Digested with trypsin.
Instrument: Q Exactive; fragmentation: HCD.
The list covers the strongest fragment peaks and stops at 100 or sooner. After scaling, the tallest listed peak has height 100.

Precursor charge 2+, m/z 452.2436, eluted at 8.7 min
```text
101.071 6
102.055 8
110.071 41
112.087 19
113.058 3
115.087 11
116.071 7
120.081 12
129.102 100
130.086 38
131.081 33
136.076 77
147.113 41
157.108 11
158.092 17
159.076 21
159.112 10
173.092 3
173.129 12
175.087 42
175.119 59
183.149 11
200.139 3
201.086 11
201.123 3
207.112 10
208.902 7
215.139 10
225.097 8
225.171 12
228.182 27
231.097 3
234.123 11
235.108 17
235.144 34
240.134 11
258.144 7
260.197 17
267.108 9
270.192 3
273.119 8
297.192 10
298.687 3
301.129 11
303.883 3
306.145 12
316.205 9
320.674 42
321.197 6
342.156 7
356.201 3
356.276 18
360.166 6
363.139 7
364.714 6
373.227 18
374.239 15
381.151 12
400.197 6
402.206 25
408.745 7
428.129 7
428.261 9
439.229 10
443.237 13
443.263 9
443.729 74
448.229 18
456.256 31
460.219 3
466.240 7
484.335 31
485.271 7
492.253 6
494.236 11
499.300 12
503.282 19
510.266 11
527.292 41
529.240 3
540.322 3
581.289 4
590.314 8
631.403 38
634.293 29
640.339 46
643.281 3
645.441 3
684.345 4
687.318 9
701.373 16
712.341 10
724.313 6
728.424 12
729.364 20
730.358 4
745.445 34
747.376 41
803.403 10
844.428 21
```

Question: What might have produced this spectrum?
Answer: RLGEAW[+15.9949]R (good)

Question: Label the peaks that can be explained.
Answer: imm. E = 102.06, imm. R-NH3 = 112.09, y_1-H2O = 157.11, y_1-NH3 = 158.09, y_1 = 175.12, b_2 = 270.19, y_2-NH3 = 360.17, a_4 = 428.26, b_4-NH3 = 439.23, p-H2O++ = 443.24, p-NH3++ = 443.73, y_3 = 448.23, b_4 = 456.26, a_5 = 499.30, b_5-NH3 = 510.27, b_5 = 527.29, y_5 = 634.29, a_6 = 701.37, b_6-NH3 = 712.34, b_6 = 729.36, y_6 = 747.38

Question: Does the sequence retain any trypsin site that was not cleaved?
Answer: 1 missed, following R1.